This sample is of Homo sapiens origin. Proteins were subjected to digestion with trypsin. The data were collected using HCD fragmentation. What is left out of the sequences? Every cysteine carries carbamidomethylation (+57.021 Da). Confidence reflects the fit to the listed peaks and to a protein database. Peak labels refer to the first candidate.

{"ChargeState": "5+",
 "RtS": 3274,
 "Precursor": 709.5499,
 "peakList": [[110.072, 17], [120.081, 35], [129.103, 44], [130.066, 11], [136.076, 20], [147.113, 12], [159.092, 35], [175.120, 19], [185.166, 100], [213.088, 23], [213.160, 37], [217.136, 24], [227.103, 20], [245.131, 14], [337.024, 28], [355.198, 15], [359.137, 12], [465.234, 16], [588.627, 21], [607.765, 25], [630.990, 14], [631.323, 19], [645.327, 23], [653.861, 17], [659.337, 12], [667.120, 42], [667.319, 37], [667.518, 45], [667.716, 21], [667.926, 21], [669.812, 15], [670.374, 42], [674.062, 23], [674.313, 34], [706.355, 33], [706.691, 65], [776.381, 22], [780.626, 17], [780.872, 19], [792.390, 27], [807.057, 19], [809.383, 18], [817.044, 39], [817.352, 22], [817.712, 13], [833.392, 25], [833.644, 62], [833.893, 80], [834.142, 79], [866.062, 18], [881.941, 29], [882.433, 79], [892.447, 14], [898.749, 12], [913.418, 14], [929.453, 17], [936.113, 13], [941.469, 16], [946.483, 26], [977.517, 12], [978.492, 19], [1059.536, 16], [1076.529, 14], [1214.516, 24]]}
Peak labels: y1 (175.120), y4 (645.327), y5 (792.390), y6 (929.453), y6++ (465.234), y7 (1076.529), y10++ (659.337), y12++ (776.381), y13++ (833.893), y14++ (882.433), y14+++ (588.627), y15++ (946.483), y15+++ (631.323), y17++ (1059.536), y17+++ (706.691), y19+++ (807.057), y26^5 (667.120), b2 (213.160), b8-H2O (978.492), b14-H2O++ (881.941), a2 (185.166), internal PD (213.088), internal PE (227.103), internal PEK (355.198), imm. H (110.072), imm. F (120.081), imm. Y (136.076), imm. W (159.092), y26^5 iso1 (667.319), y26^5 iso2 (667.518), y26^5 iso3 (667.716)
Candidates, best first:
1) VIPDWKEQEWDPEKPN[+0.9840]AYAGIFHFHFWR	0.80
2) VIPDWKEQEWDPEKPNAYAGIFHFHFWR picked at isotope +1	0.10
Deamidation and a 13C precursor both add about 1 Da.
Species: Homo sapiens
Measured neutral mass: 3542.713 Da